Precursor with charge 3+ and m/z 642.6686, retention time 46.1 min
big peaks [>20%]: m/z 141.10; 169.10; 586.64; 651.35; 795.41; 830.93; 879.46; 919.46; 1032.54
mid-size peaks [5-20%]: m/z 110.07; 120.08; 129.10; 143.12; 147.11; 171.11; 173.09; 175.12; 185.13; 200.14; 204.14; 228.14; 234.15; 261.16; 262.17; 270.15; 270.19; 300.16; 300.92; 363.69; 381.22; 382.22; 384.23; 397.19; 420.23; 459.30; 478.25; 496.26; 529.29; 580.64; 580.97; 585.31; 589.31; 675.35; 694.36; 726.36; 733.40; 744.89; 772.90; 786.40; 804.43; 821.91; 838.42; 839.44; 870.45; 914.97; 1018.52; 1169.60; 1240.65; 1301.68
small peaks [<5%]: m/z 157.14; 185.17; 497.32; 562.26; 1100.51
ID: PAPATTFAHLDATTNLER
Probability correct: 99%
Mods: none | Error: +10.2 ppm | Explained intensity: 63% | Bond coverage: 13 of 17 | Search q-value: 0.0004 | Precursor neutral mass: 1924.984 Da | Specificity: one end was not made by the enzyme | Stretches of unproven order: T13-E17
Peak assignments: 141.10 is a2 | 169.10 is b2 | 879.46 is y16++ | 919.46 is y8 | 586.64 is y16+++ | 795.41 is y14++ | 1032.54 is y9 | 830.93 is y15++ | 1169.60 is y10 | 110.07 is H immonium | 804.43 is y7 | 175.12 is y1 | 585.31 is y10++ | 228.14 is internal NL | 914.97 is y17++ | 300.16 is internal LDA | 120.08 is F immonium | 1240.65 is y11 | 744.89 is y13++ | 733.40 is y6 | 870.45 is y16-H2O++ | 270.15 is internal PAT | 200.14 is internal NL-CO | 589.31 is internal PATTFA | 694.36 is y12++ | 786.40 is y14-H2O++ | 420.23 is b5-H2O | 173.09 is internal AT

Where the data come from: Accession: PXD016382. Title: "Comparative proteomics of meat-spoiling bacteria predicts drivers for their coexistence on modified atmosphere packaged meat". Sample conditions: material: bacterial cells; medium: meat simulation medium; time: exponential growth phase. Digestion was done with trypsin. Fragmentation was carried out by HCD, with Q Exactive HF-X as the instrument.